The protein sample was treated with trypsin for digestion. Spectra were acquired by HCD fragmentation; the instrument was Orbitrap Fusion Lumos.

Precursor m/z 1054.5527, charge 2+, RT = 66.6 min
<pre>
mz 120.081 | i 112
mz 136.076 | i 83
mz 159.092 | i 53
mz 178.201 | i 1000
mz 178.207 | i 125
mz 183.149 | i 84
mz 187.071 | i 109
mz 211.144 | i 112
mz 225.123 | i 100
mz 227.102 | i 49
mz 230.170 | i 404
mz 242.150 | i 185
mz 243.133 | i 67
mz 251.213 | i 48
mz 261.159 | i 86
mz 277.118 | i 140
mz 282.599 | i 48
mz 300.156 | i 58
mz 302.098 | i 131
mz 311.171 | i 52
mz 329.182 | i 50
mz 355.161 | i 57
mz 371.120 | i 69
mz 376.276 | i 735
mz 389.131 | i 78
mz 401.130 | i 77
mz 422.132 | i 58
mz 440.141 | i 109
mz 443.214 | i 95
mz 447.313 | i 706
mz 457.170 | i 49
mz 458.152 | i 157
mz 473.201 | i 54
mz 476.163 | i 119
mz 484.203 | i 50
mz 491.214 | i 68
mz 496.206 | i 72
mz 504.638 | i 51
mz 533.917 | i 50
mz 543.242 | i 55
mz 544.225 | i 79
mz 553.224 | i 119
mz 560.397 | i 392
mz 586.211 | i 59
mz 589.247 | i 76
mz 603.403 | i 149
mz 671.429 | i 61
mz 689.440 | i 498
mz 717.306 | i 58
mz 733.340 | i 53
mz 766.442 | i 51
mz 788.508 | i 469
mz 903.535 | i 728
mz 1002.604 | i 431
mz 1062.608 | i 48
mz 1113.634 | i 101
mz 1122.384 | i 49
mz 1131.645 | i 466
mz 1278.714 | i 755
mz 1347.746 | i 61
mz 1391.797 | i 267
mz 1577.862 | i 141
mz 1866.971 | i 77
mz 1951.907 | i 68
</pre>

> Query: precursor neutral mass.
2107.091 Da, where the mass equals 2 times (m/z − 1.00728).

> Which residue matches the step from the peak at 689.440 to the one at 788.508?
The match is valine (V): gap 99.068, residue mass 99.068.

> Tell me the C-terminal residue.
Lysine, symbol K.

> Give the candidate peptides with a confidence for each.
LQSSDGEIFEVDVEIAK(tmt)
Certainty: 99%

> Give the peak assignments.
120.081 (imm F) | 187.071 (int GE) | 225.123 (b2-NH3) | 230.170 (intact tag) | 242.150 (b2) | 243.133 (int EI) | 261.159 (int IF) | 277.118 (int FE) | 300.156 (int GEI) | 302.098 (int DGE) | 311.171 (b3-H2O) | 329.182 (b3) | 376.276 (y1) | 389.131 (int SDGE) | 443.214 (int EVDV) | 447.313 (y2) | 491.214 (int FEVD) | 560.397 (y3) | 671.429 (y4-H2O) | 689.440 (y4) | 717.306 (b7) | 788.508 (y5) | 903.535 (y6) | 1002.604 (y7) | 1113.634 (y8-H2O) | 1131.645 (y8) | 1278.714 (y9) | 1391.797 (y10) | 1577.862 (y12)

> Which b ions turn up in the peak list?
b2, b3 and b7.

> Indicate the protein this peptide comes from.
S-phase kinase-associated protein 1 (Skp1, Q9WTX5), residues 6 to 22.

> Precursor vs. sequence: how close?
The expected m/z is 1054.5517, making the error +1.0 ppm.